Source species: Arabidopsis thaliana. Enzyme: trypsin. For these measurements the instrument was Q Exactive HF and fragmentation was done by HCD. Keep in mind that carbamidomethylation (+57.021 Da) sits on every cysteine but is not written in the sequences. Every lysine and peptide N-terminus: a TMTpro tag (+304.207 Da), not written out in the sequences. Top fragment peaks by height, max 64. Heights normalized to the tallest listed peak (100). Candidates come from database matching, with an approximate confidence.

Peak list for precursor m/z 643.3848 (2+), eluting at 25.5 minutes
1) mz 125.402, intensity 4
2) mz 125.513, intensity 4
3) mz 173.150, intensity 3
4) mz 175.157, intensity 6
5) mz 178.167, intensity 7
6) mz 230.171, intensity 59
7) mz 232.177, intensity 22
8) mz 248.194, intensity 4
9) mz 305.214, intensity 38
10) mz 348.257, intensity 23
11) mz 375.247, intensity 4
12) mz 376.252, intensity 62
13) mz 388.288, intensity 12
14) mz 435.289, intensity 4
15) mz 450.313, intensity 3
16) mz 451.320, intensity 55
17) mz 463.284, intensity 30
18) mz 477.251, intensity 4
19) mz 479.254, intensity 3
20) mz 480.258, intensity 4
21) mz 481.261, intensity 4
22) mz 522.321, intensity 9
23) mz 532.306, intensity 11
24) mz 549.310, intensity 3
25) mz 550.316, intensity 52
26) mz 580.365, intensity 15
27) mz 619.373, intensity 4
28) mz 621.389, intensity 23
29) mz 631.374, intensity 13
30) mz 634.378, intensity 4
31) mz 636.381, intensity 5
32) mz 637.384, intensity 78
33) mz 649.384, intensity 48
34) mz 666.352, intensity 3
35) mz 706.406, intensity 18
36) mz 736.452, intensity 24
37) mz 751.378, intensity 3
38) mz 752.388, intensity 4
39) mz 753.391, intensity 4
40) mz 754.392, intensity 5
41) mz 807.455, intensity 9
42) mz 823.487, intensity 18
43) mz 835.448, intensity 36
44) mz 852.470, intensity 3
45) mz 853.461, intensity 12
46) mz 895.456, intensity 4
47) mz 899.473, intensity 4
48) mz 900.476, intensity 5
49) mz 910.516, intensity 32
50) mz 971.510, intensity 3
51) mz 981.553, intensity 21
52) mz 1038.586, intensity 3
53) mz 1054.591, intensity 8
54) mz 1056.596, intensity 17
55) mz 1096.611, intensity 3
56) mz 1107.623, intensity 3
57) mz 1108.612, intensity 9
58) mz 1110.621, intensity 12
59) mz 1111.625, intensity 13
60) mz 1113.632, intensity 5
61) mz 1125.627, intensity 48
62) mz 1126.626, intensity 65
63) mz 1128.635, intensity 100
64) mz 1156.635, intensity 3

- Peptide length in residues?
  It contains 7 residues.

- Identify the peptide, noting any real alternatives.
  ASSVGEK (prob. 99%)

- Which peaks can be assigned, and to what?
  y1: 451.320
y2: 580.365
y3: 637.384
y4: 736.452
y5: 823.487
y6: 910.516
b1: 376.252
b2: 463.284
b3: 550.316
b4: 649.384
b5: 706.406
b6: 835.448
y3-H2O: 619.373
b3-H2O: 532.306
b4-H2O: 631.374
a1: 348.257
a2: 435.289
a3: 522.321
a4: 621.389
a6: 807.455
prec-H2O 2+: 634.378
intact tag: 305.214